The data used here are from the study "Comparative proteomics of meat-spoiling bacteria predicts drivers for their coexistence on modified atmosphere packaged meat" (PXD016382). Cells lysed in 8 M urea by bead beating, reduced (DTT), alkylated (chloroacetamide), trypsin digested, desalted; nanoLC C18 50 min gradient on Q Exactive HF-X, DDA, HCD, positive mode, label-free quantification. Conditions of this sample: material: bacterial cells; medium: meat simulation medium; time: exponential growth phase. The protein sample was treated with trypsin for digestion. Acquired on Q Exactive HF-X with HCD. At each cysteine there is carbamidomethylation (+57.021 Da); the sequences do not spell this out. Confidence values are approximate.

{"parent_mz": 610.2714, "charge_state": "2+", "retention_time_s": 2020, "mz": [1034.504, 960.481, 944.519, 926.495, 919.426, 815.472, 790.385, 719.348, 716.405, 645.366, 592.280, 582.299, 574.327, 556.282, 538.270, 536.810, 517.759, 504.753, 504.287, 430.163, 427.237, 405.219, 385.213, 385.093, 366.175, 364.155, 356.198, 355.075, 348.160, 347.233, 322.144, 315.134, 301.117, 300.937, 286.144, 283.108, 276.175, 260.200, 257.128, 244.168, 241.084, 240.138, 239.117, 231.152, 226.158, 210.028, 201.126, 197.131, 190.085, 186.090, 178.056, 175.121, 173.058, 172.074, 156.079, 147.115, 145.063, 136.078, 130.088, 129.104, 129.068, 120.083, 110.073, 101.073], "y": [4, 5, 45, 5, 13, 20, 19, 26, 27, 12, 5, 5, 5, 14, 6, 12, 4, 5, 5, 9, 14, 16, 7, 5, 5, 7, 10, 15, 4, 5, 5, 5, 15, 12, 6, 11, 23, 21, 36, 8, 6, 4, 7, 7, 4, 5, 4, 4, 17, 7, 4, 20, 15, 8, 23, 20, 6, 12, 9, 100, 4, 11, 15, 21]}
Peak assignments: 156.079: y1 +H, 257.128: y2 +T, 356.198: y3 +V, 427.237: y4 +A, 556.282: y5 +E, 719.348: y6 +Y, 790.385: y7 +A, 919.426: y8 +E, 173.058: b2 +DG, 301.117: b3 +Q, 430.163: b4 +E, 239.117: y2-H2O, 538.270: y5-H2O, 283.108: b3-H2O, 145.063: a2, 315.134: int(GQE), 364.155: int(EAY), 101.073: imm(Q), 110.073: imm(H), 136.078: imm(Y)
Peptide matches:
1) DGQEAYEAVTH (prob. 99%)
Modified residues: none
Formula: C51H74N14O21
Error: +10.6 ppm
Bond coverage: 9 of 10
Observed mass: 1218.528 Da
Residues whose order the peaks leave open: D1-G2